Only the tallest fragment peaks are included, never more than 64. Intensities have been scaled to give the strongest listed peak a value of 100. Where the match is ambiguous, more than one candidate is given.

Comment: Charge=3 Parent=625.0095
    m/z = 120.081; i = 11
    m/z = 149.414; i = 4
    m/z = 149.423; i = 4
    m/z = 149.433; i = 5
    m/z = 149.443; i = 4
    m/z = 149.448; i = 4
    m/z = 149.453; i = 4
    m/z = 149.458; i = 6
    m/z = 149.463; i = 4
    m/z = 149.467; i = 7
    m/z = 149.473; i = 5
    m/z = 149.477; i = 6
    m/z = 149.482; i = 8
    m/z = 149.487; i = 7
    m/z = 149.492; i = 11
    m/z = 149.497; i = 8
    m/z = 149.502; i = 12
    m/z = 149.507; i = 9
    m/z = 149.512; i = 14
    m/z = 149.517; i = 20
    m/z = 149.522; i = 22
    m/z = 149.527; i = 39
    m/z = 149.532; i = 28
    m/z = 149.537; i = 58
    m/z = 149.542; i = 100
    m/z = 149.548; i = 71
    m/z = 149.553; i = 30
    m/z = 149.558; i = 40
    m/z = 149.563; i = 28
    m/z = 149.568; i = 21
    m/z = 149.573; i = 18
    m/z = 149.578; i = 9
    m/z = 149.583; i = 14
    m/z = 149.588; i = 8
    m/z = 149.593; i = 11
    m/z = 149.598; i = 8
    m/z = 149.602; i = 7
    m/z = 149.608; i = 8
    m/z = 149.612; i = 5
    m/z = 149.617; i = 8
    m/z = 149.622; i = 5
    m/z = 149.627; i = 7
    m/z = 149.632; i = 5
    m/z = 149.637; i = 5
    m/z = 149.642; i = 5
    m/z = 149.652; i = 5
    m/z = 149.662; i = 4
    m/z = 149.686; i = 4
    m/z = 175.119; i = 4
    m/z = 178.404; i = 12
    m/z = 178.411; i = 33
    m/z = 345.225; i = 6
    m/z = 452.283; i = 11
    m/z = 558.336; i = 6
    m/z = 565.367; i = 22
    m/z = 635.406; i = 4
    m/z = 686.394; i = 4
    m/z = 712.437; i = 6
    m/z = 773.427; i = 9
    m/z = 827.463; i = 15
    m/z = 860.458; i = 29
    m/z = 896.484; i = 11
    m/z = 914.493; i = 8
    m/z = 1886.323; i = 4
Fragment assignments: 120.08 -> immonium F, 175.12 -> y1, 345.23 -> y3, 452.28 -> b1, 558.34 -> y5, 565.37 -> b2, 686.39 -> y6, 712.44 -> b3, 773.43 -> y7, 827.46 -> b4, 860.46 -> y8, 896.48 -> b5-H2O, 914.49 -> b5
Match: [TMTpro]-FLFDSVSSQNVGLR
Assignment confidence: high, 99%
PTMs: a TMTpro tag on the N-terminus; Molecular formula: C78[13C]7H134N20[15N]2O25; Precursor error: +0.0 ppm; Share of listed intensity explained: 16%; Backbone bonds with an ion: 11 of 13; Protein's organism: Homo sapiens; Neutral mass: 1872.007 Da; Order taken from the database: N10-V11, G12-L13

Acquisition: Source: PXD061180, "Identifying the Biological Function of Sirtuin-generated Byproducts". The sample derives from Homo sapiens. Recorded for this sample: strain: HCT116; material: cell lysate; extract: soluble fraction after 48-58 °C heat gradient; multiplexed treatments: water control, O-acetyl-ADP-ribose, ADP-ribose, nicotinamide, NAD, AMP (1 mM each). The protein sample was treated with trypsin for digestion. Mass spectrometer Orbitrap Fusion Lumos, fragmentation HCD.